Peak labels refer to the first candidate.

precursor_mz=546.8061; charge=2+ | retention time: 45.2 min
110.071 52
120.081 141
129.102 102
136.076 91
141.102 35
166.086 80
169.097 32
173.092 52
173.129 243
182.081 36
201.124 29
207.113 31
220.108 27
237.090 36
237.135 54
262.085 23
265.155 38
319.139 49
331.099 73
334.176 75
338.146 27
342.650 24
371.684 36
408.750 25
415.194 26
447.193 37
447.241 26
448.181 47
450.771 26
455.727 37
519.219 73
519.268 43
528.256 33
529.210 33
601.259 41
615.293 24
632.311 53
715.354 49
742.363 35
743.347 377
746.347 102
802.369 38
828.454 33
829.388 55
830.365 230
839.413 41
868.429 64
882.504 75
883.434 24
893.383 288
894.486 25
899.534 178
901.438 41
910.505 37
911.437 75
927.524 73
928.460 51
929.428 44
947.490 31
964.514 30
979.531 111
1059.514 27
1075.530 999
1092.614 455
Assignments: 120.081 [imm(F)], 166.086 [y1], 237.135 [b4++], 265.155 [y2], 828.454 [b7], 899.534 [a8], 910.505 [b8-NH3], 927.524 [b8], 947.490 [y8-NH3], 964.514 [y8]
Candidate peptides:
- KESKINQVF: 90%
Precursor mass error: +0.1 ppm
Matched intensity: 13%
Bond coverage: 4 of 8
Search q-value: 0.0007
Source protein: DNA-dependent protein kinase catalytic subunit (PRKDC, P78527)
Observed mass: 1091.598 Da
Residues whose order the peaks leave open: E2-K4, I5-Q7

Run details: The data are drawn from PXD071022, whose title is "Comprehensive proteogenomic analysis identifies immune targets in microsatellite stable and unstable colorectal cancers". This one is from Homo sapiens. Sample conditions: material: primary tumor tissue (sigmoid colon); clinical group: colon adenocarcinoma; extract: HLA class I peptides (W6/32 immunoprecipitation). The analysis was done without digesting the sample with a protease. Run on Orbitrap Ascend.